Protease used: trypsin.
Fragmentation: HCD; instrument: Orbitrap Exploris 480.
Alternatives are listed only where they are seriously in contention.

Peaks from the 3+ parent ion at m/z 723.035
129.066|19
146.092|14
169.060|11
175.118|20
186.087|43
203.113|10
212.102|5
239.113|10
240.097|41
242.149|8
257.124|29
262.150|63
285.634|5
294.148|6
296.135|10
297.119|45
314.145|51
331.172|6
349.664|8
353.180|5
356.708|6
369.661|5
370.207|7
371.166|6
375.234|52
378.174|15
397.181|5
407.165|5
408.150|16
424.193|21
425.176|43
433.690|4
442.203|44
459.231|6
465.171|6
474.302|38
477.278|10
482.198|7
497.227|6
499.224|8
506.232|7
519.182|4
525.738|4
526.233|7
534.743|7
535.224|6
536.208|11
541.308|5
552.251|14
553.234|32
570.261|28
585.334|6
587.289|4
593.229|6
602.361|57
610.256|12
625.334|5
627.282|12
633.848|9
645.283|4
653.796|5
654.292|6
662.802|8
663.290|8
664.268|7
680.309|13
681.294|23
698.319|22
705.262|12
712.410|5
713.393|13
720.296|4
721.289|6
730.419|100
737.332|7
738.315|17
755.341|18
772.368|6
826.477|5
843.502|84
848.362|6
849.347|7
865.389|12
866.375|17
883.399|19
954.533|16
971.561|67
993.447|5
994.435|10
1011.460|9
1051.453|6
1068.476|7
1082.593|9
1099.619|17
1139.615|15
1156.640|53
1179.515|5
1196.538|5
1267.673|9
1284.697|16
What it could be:
1. QQGQQQGQQGQQLQQVISR | 99%
Explained intensity: 79% | Stretches of unproven order: none
Matched peaks:
730.419: y6
843.502: y7
971.561: y8
262.150: y2
602.361: y5
1156.640: y10
375.234: y3
314.145: b3
297.119: b3-NH3
442.203: b4
186.087: int(QG)
425.176: b4-NH3
240.097: b2-NH3
474.302: y4
553.234: b5-NH3
257.124: b2
570.261: b5
681.294: b6-NH3
698.319: b6
424.193: b4-H2O
175.118: y1
883.399: b8
755.341: b7
1099.619: y9
738.315: b7-NH3
866.375: b8-NH3
954.533: y8-NH3
1284.697: y11
1139.615: y10-NH3
552.251: b5-H2O
680.309: b6-H2O
713.393: y6-NH3
865.389: b8-H2O
994.435: b9-NH3
239.113: b2-H2O
477.278: y8-H2O 2+
296.135: b3-H2O
1011.460: b9
1082.593: y9-NH3
1267.673: y11-NH3
633.848: y11-H2O 2+
242.149: int(QL)
737.332: b7-H2O
370.207: int(QQL)
1068.476: b10
1051.453: b10-NH3
371.166: int(GQQG)
356.708: y6-H2O 2+
585.334: y5-NH3
1196.538: b11
826.477: y7-NH3
993.447: b9-H2O
712.410: y6-H2O
541.308: y9-H2O 2+
1179.515: b11-NH3